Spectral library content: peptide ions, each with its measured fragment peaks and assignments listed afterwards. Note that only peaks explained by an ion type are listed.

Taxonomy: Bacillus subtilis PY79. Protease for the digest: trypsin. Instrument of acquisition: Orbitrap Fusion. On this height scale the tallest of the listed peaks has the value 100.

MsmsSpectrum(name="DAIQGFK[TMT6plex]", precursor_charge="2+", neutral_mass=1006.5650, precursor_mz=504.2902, mz_values=np.array([101.0714,120.0809,230.1705,299.1719,300.1560,359.2500,376.2766,428.2148,523.3458,562.3559,580.3673,691.3997]), intensity_values=np.array([2,18,42,13,3,2,89,1,28,2,100,23]), label=["imm. Q","imm. F","tag ion","int IQG","b3","y1-NH3","y1","b4","y2","y3-H2O","y3","y4-NH3"])
Posterior probability: 0.85

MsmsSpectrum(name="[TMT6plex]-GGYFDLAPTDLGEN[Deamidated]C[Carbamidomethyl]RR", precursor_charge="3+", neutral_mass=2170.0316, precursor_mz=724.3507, mz_values=np.array([102.0553,112.0869,120.0811,136.0761,171.1133,175.1195,201.1240,229.1190,230.1710,237.6165,263.1037,287.1929,295.1303,314.1360,344.2147,474.2263,479.2840,491.2528,507.2780,588.2697,589.2549,606.2815,626.3528,654.3485,769.3752,775.3190,792.3470,854.4655,882.4600,888.4044,905.4304,925.5024,953.4963,1003.4314,1104.4790,1200.5532,1201.5342,1218.5570,1266.6239,1289.5938,1402.6799]), intensity_values=np.array([2,2,11,8,4,16,3,2,34,2,2,2,2,7,4,7,5,37,19,2,4,11,3,10,100,5,3,5,25,3,21,4,18,2,3,3,5,11,2,2,6]), label=["imm. E","imm. R-NH3","imm. F","imm. Y","int LG","y1","int DL-CO","int DL","tag ion","y3-NH3++","int FD","b1","y4-NH3++","int PTD","b2","y3-NH3","a3","y3","b3","y4-H2O","y4-NH3","y4","a4","b4","b5","y6-NH3","y6","a6","b6","y7-NH3","y7","a7","b7","y8-NH3","y9-NH3","y10-H2O","y10-NH3","y10","b10","y11","y12"])
Posterior probability: 0.99

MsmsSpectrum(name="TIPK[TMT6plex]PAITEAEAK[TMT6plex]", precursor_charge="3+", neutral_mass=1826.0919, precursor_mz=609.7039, mz_values=np.array([102.0550,187.1443,197.1285,215.1393,230.1705,282.1817,376.2766,383.2296,447.3140,512.2719,526.3566,558.3471,568.4031,576.3572,623.4099,639.4424,647.3948,669.4522,736.4929,758.4313,776.4378,819.5314,837.5416,859.4752,877.4857,990.5681,1140.6469,1158.6595,1515.9292,1612.9712]), intensity_values=np.array([3,100,3,10,79,10,56,3,62,3,6,7,4,47,55,4,58,10,14,6,27,4,7,4,51,12,4,43,7,42]), label=["imm. E","a2","b2-H2O","b2","tag ion","int PAI","y1","int PAIT","y2","int PAITE","int K[TMT6plex]PA","y3-H2O","int IPK[TMT6plex]","y3","int PK[TMT6plex]PA","int K[TMT6plex]PAI","y4","b4","int PK[TMT6plex]PAI","y5-H2O","y5","b6-H2O","b6","y6-H2O","y6","y7","y9-H2O","y9","y10","y11"])
Posterior probability: 0.99

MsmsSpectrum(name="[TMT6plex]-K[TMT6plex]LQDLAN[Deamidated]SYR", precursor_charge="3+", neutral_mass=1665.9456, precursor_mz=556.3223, mz_values=np.array([136.0757,158.0925,175.1191,223.1079,230.1705,251.1030,321.1563,338.1830,407.2046,408.1889,425.2154,522.2324,523.2163,540.2428,587.4297,611.2802,672.5163,700.5120,724.3647,800.5770,828.5761,839.3919,926.5738,943.6010,967.4517,1028.6897,1056.6820,1080.5350,1099.7272,1127.7239,1242.7490,1301.7858,1311.7703,1329.7911,1666.9567]), intensity_values=np.array([14,7,21,8,29,3,6,3,2,3,68,2,5,17,14,7,10,8,16,7,12,6,3,100,4,4,23,7,4,19,42,5,7,13,75]), label=["imm. Y","y1-NH3","y1","int SY-CO","tag ion","int SY","y2-NH3","y2","y3-H2O","y3-NH3","y3","y4-H2O","y4-NH3","y4","b1","y5","a2","b2","y6","a3","b3","y7","b4-NH3","b4","y8","a5","b5","y9","a6","b6","b7","a8","b8-H2O","b8","precursor"])
Posterior probability: 0.99

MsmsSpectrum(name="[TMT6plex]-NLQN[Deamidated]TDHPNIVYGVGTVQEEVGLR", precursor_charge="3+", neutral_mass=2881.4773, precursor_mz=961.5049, mz_values=np.array([110.0716,136.0760,175.1194,230.1709,315.1674,325.1881,344.2143,354.1422,429.3037,444.2943,457.2988,573.3351,585.3578,632.8132,700.3856,801.4361,916.4627,1025.5294,1035.5100,1053.5210,1087.5762,1243.6648,1247.6002,1406.7323,1476.7778]), intensity_values=np.array([53,8,30,49,46,22,25,7,10,13,22,9,27,22,41,10,100,7,9,72,12,12,9,10,6]), label=["imm. H","imm. Y","y1","tag ion","int GVGT","int PNI","b1","int TDH","a2","y4","b2","y5","b3","b9++","b4","b5","b6","a7","b7-H2O","b7","y10","y12","b9-NH3","y13","b11"])
Posterior probability: 0.99

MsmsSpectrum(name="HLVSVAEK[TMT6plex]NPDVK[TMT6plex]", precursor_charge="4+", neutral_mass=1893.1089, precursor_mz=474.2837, mz_values=np.array([102.0550,110.0717,173.0927,185.0927,187.1085,201.0877,213.0878,223.1561,230.1710,251.1512,332.2094,350.2200,376.2771,419.2418,437.2525,469.2992,472.3097,487.3098,508.3263,518.3105,536.3212,540.3367,558.3469,572.3626,579.3639,589.3508,590.3732,607.3586,669.4156,672.3907,684.3914,687.4264,1075.6437,1093.6597,1158.7258,1270.7437,1287.7809]), intensity_values=np.array([9,37,3,8,2,4,24,57,100,68,38,24,90,30,27,3,8,10,6,21,15,3,11,9,3,2,51,14,8,8,4,50,4,9,5,6,4]), label=["imm. E","imm. H","int AE-CO","int PD-CO","int VS","int AE","int PD","a2","tag ion","b2","b3-H2O","b3","y1","b4-H2O","b4","int EK[TMT6plex]-H2O","int K[TMT6plex]N","int EK[TMT6plex]","a5","b5-H2O","b5","int AEK[TMT6plex]-H2O","int AEK[TMT6plex]","y3-H2O","a6","b6-H2O","y3","b6","y4-H2O","int AEK[TMT6plex]N","int K[TMT6plex]NPD","y4","b8-H2O","b8","y6","y7-NH3","y7"])
Posterior probability: 0.99